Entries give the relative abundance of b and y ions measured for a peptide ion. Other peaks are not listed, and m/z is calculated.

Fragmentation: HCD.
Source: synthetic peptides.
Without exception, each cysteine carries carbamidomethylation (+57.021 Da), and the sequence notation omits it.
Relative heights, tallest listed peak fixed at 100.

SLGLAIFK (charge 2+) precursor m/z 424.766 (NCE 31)
147.113/13 y1; 201.123/24 b2; 258.145/7 b3; 294.181/36 y2; 407.265/10 y3;
478.302/11 y4; 591.386/6 y5; 648.408/100 y6; 761.492/4 y7

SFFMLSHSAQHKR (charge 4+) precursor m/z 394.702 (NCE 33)
175.119/100 y1; 235.108/19 b2; 303.214/12 y2; 317.502/5 y8+++; 363.704/14 y6++;
382.176/6 b3; 432.233/75 y7++; 440.273/27 y3; 475.749/67 y8++; 532.291/47 y9++;
568.331/21 y4; 597.812/20 y10++; 639.369/36 y5; 671.346/5 y11++; 726.401/99 y6;
863.459/16 y7; 950.492/12 y8

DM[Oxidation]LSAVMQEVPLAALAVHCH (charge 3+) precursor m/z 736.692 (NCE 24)
156.077/56 y1; 263.070/99 b2; 376.154/40 b3; 453.166/13 y3; 463.186/22 b4;
534.223/11 b5; 544.787/37 y10++; 594.321/29 y11++; 633.291/37 b6; 658.843/20 y12++;
722.872/38 y13++; 788.392/100 y14++; 807.393/24 y7; 837.926/61 y15++; 873.445/45 y16++;
916.961/75 y17++; 973.503/52 y18++; 1021.433/17 b9; 1088.567/90 y10

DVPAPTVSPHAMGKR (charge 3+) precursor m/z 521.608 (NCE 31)
175.119/6 y1; 215.103/7 b2; 312.155/2 b3; 350.190/2 y6++; 360.235/1 y3;
398.716/5 y7++; 442.232/4 y8++; 491.276/2 y4; 491.766/6 y9++; 542.290/8 y10++;
562.313/4 y5; 590.816/100 y11++; 626.335/14 y12++; 674.861/16 y13++; 699.372/2 y6;
796.425/13 y7; 883.457/12 y8; 982.525/5 y9; 1083.573/2 y10; 1180.625/4 y11

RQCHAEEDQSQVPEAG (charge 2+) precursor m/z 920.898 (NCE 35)
285.167/8 b2; 373.172/100 y4; 445.198/10 b3; 513.707/59 b8++; 577.736/51 b9++;
582.257/26 b4; 621.252/46 b10++; 653.294/21 b5; 685.281/19 b11++; 782.336/20 b6;
883.382/9 b15++; 911.379/19 b7; 1026.406/94 b8; 1241.496/14 b10; 1369.555/35 b11;
1468.623/21 b12

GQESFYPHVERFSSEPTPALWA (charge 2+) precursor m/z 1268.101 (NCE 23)
186.087/2 b2; 276.134/3 y2; 315.130/2 b3; 389.218/2 y3; 402.162/1 b4;
549.230/4 b5; 557.308/35 y5; 658.356/2 y6; 712.294/11 b6; 755.409/26 y7;
863.931/1 y15++; 884.451/3 y8; 890.900/4 b15++; 912.457/10 y16++; 939.426/1 b16++;
946.405/5 b8; 971.483/2 y9; 989.950/15 b17++; 993.989/8 y17++; 1038.477/2 b18++;
1045.474/10 b9; 1058.515/2 y10; 1067.523/2 y18++; 1073.995/42 b19++; 1111.039/7 y19++;
1130.537/100 b20++; 1174.516/4 b10; 1175.561/6 y20++; 1205.584/2 y11; 1223.577/74 b21++;
1239.590/1 y21++; 1330.617/2 b11; 1361.685/3 y12; 1477.686/2 b12; 1490.727/8 y13;
1564.718/3 b13; 1589.796/4 y14; 1651.750/3 b14; 1726.855/1 y15; 1780.792/22 b15;
1823.907/22 y16; 1877.845/1 b16; 1978.893/12 b17; 1986.971/2 y17

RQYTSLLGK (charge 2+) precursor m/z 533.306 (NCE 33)
147.113/61 y1; 204.134/78 y2; 317.218/21 y3; 430.302/4 y4; 636.310/41 b5;
749.394/100 b6; 862.478/55 b7; 919.500/37 b8

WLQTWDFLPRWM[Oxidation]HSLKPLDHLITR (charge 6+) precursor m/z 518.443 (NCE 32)
175.119/13 y1; 276.167/21 y2; 300.171/31 b2; 320.200/35 y5++; 377.714/8 y6++;
389.251/82 y3; 428.229/21 b3; 431.594/4 y11+++; 477.281/6 y12+++; 482.782/72 y8++;
502.335/61 y4; 529.277/18 b4; 546.830/22 y9++; 603.372/5 y10++; 639.394/36 y5;
646.888/15 y11++; 672.703/100 y16+++; 710.398/23 y17+++; 715.417/6 y12++; 754.421/20 y6;
759.421/6 y18+++; 797.763/6 y19+++; 830.383/5 b6; 867.505/8 y7; 964.557/68 y8;
1092.652/5 y9

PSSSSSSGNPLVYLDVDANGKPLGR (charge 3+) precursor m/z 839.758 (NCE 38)
175.119/19 y1; 185.092/18 b2; 232.140/12 y2; 272.124/3 b3; 345.224/3 y3;
406.741/4 y8++; 442.277/100 y4; 464.254/7 y9++; 513.788/5 y10++; 570.372/8 y5;
571.302/4 y11++; 627.394/19 y6; 627.844/6 y12++; 709.375/8 y13++; 741.437/19 y7;
758.910/3 y14++; 791.317/4 b9; 812.474/55 y8; 927.501/41 y9; 1001.453/5 b11;
1026.569/37 y10; 1141.596/51 y11; 1254.680/36 y12; 1417.743/58 y13; 1516.812/11 y14

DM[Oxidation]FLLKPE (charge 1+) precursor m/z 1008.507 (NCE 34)
148.060/1 y1; 245.113/17 y2; 263.070/55 b2; 373.208/18 y3; 410.138/100 b3;
486.292/2 y4; 523.222/33 b4; 599.376/1 y5; 636.306/5 b5; 746.445/1 y6;
764.401/1 b6; 893.480/1 y7